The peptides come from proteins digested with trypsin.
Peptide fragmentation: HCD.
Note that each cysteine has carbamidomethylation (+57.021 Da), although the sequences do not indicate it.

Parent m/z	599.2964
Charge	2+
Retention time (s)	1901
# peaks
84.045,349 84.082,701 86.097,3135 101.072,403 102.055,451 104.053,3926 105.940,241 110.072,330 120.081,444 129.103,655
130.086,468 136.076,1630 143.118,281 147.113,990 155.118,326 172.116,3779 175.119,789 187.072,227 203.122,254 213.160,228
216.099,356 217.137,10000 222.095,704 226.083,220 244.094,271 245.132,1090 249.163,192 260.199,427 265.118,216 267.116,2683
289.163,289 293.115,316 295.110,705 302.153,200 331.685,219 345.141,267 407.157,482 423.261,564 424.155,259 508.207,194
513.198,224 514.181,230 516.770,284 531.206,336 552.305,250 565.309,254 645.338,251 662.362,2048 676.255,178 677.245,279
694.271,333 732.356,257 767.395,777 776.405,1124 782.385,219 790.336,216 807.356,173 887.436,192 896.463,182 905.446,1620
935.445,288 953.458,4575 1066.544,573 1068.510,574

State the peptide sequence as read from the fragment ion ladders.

Precursor at m/z 599.2964 and 2+, hence neutral mass 1196.578 Da.

The y-ion series, read from the C-terminus, with a start of 19.018 (water plus a proton):
y1 147.113: +128.095 = K
y2 260.199: +113.086 = L/I
y3 423.261: +163.062 = Y
y4 552.305: +129.044 = E
y6 767.395: +215.090 = a gap consistent with N + T, or Q + S
y? 953.458: +186.063 = a gap consistent with W, or A + D, or E + G
y? 1066.544: +113.086 = L/I
What is left from the last y ion to MH+: 131.04 = M

Starting from a proton (1.007), the b series reads from the N-terminus:
b2 245.132: +244.125 = a gap consistent with F + P, or L/I + M
b3 302.153: +57.021 = G

The complement of y 767.395 lies 129.04 from b 302.153: E

Together the steps give MLGE[215.090 Da]EYLK, with each open stretch written as its mass. L is written for L/I.

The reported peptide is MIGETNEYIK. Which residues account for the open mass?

TN accounts for the 215.090 gap (calc. 215.091).
Total: 1196.575 Da calculated, 1196.578 Da from the precursor.

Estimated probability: 99%
Matched peaks: 217.137 [a(2)] | 953.458 [y(8)] | 104.053 [immonium M] | 86.097 [immonium L/I] | 136.076 [immonium Y] | 245.132 [b(2)] | 147.113 [y(1)] | 767.395 [y(6)] | 84.082 [immonium K-NH3] | 129.103 [y(1)-H2O] | 1066.544 [y(9)] | 423.261 [y(3)] | 407.157 [int NEY] | 130.086 [y(1)-NH3] | 102.055 [immonium E] | 260.199 [y(2)] | 216.099 [int TN] | 84.045 [immonium E-H2O] | 293.115 [int EY] | 935.445 [y(8)-H2O] | 244.094 [int NE] | 345.141 [int ETN] | 552.305 [y(4)] | 187.072 [int GE] | 226.083 [int NE-H2O] | 265.118 [int EY-CO] | 302.153 [b(3)] | 508.207 [int TNEY]